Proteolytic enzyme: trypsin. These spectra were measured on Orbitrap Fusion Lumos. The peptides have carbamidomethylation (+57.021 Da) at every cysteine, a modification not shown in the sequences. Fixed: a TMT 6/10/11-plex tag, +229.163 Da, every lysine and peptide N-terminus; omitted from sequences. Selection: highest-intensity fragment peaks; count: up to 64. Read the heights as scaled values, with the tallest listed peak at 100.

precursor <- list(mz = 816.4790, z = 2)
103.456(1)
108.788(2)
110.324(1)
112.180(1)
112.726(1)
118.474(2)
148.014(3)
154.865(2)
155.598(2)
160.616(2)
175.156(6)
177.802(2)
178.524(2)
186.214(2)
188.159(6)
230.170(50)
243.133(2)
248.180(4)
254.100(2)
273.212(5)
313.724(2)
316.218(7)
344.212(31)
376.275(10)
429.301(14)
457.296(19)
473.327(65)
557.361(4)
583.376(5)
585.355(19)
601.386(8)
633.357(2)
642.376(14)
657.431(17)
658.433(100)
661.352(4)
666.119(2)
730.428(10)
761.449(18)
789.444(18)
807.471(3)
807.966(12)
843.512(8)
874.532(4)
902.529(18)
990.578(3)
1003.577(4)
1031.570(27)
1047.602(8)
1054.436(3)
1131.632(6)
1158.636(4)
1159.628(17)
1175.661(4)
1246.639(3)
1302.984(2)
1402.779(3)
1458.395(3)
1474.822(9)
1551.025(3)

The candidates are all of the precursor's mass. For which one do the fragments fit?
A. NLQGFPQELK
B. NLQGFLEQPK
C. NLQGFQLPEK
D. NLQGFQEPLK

Final answer: B, NLQGFLEQPK.

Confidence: almost certain, 99%
Assignments:
376.275  y1 +K
473.327  y2 +P
601.386  y3 +Q
730.428  y4 +E
843.512  y5 +L
990.578  y6 +F
1047.602  y7 +G
1175.661  y8 +Q
344.212  b1 +N
457.296  b2 +L
585.355  b3 +Q
642.376  b4 +G
789.444  b5 +F
902.529  b6 +L
1031.570  b7 +E
1159.628  b8 +Q
583.376  y3-H2O
1158.636  y8-NH3
316.218  a1
429.301  a2
557.361  a3
761.449  a5
874.532  a6
1003.577  a7
1131.632  a8
807.471  parent-H2O 2+
807.966  parent-NH3 2+
243.133  LE internal
230.170  tag ion